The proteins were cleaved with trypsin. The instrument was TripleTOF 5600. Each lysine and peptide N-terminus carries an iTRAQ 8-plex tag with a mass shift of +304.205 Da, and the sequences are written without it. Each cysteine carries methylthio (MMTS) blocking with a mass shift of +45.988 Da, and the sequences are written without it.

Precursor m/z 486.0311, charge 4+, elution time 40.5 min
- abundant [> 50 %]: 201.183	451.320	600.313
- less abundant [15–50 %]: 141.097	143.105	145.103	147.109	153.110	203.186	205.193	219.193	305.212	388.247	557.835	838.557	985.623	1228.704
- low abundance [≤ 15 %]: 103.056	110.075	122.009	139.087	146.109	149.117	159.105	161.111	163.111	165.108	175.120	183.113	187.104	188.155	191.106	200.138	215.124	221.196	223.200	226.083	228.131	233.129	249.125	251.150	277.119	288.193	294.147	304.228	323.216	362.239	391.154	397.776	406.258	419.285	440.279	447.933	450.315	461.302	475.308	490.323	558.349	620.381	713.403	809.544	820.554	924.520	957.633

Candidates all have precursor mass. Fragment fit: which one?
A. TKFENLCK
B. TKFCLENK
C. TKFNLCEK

The answer is A. For the b and y ions, the match counts are 8 for A, 4 for B and 4 for C.

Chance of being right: 99%
Assigned peaks: 305.21 = cleaved tag, 406.26 = b1, 451.32 = y1, 557.84 = b4++, 600.31 = y2, 713.40 = y3, 820.55 = b2-H2O, 838.56 = b2, 957.63 = a3, 985.62 = b3, 1228.70 = b5